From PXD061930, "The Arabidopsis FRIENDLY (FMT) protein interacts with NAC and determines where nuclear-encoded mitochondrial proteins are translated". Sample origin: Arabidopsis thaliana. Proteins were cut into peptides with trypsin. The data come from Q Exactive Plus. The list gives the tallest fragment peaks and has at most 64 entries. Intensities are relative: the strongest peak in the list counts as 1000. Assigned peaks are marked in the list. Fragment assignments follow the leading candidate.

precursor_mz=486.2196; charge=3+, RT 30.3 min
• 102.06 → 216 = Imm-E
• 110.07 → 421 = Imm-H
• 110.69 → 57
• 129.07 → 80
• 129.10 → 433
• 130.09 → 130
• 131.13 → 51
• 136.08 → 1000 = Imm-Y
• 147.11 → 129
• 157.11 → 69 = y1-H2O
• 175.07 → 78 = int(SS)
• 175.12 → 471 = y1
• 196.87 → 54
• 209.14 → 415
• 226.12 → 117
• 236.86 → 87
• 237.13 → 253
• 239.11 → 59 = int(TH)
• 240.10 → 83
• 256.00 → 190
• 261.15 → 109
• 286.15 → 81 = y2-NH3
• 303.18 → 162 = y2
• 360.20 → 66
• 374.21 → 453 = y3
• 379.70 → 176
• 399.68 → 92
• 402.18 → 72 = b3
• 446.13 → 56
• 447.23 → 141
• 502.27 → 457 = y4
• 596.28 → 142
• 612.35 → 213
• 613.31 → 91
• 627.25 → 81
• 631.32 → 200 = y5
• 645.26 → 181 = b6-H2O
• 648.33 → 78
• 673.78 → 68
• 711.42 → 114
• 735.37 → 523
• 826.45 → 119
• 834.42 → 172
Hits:
- YTHSSSYEQAQR 99%
Modified residues: none
Elemental formula: C61H89N19O23
Monoisotopic mass: 1455.6379 Da
Intensity explained: 48%
Backbone bonds with an ion: 6 of 11
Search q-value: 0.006
Residues the ladder does not order: Y1-H3, S4-Y7